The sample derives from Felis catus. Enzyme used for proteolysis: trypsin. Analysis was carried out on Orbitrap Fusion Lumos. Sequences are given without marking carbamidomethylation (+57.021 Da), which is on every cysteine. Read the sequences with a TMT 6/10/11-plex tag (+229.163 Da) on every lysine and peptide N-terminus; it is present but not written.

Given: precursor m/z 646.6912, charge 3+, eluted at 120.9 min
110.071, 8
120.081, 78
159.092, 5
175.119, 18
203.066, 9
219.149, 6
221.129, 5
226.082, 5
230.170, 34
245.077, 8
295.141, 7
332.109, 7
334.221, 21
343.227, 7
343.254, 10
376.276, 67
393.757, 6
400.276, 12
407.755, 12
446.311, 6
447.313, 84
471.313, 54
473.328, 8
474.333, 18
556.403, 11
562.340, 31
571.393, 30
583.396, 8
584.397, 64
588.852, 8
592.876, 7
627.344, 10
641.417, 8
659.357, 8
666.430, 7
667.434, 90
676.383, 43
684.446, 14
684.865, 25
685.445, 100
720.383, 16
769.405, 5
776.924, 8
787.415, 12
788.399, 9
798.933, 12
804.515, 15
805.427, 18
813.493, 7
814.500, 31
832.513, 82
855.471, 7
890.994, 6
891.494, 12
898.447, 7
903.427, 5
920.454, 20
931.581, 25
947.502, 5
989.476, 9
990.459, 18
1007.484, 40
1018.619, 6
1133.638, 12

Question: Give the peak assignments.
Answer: 120.081 -> imm. F | 203.066 -> internal SD | 230.170 -> intact tag | 245.077 -> internal DE | 332.109 -> internal SDE | 376.276 -> y1 | 400.276 -> b2 | 447.313 -> y2 | 471.313 -> b3 | 556.403 -> a4 | 562.340 -> y3 | 584.397 -> b4 | 659.357 -> y4-NH3 | 667.434 -> b5-H2O | 676.383 -> y4 | 685.445 -> b5 | 787.415 -> y5-H2O | 788.399 -> y5-NH3 | 804.515 -> a6 | 805.427 -> y5 | 814.500 -> b6-H2O | 832.513 -> b6 | 903.427 -> y6-NH3 | 920.454 -> y6 | 931.581 -> b7 | 989.476 -> y7-H2O | 990.459 -> y7-NH3 | 1007.484 -> y7 | 1018.619 -> b8 | 1133.638 -> b9

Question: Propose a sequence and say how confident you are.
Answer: GLAITFVSDENDAK
Conf.: firm, 99%